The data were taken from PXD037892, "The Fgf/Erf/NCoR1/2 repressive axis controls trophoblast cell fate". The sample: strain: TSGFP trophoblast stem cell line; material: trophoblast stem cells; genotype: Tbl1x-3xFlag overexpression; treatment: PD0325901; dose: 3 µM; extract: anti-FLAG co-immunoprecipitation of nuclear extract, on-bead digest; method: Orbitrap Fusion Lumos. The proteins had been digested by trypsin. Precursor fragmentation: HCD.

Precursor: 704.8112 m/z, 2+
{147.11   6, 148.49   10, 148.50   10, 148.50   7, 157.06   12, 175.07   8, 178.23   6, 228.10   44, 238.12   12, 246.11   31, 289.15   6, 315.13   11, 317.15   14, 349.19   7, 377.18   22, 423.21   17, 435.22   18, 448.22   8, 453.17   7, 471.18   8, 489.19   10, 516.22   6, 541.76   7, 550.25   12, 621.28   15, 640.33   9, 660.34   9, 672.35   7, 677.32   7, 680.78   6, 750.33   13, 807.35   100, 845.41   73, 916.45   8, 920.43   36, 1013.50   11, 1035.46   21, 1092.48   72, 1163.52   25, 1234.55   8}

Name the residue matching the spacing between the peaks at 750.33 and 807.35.
Delta = 57.02; match: glycine (G) (residue mass 57.02).

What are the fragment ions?
y9	807.35
y12	1092.48
b3-H2O	228.10
y10	920.43
b3	246.11
y13	1163.52
y11	1035.46
y5	435.22
y7	621.28
b4	317.15
y8	750.33
y6	550.25
b2-H2O	157.06
internal AAGD	315.13
b6	489.19
b6-H2O	471.18
b2	175.07
y14	1234.55
a4	289.15
y1	147.11

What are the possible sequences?
SSAAGDIGEADGSSGK
Confidence: 0.99

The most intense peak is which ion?
Identity of m/z 807.35: y9 - the last 9 residues (GEADGSSGK), charge 1+.

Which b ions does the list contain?
b2, b3, b4 and b6.